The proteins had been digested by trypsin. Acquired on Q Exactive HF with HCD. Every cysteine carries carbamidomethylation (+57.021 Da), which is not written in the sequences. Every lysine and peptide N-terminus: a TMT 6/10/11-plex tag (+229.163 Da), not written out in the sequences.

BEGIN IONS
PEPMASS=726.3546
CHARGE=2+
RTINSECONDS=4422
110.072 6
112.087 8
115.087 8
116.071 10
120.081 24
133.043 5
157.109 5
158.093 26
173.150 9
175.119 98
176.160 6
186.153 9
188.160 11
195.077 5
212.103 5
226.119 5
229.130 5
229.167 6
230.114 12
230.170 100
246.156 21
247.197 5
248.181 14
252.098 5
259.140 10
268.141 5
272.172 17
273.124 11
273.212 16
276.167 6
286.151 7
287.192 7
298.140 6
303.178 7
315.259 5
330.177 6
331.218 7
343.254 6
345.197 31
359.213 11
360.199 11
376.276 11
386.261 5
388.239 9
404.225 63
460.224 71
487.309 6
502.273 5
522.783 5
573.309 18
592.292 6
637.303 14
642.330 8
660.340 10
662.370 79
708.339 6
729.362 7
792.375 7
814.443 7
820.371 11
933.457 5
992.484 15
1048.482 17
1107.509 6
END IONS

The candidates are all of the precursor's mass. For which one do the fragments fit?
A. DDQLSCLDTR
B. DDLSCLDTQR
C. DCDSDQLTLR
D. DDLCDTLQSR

Option B, DDLSCLDTQR. b and y ions that find a matching peak: 6 for A, 12 for B, 3 for C and 6 for D.

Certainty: near certain
Fragment ions: whole tag = 230.170; y1 = 175.119; b2 = 460.224; y3 = 404.225; b1 = 345.197; y1-NH3 = 158.093; b3 = 573.309; b7 = 1048.482; y8 = 992.484; int TQ = 230.114; b5 = 820.371; b4 = 660.340; immonium R-NH3 = 112.087; b4-H2O = 642.330; y2-NH3 = 286.151; y2 = 303.178; a5 = 792.375; y9 = 1107.509; y1-H2O = 157.109; immonium C(cam) = 133.043; int TQ-H2O = 212.103; b6 = 933.457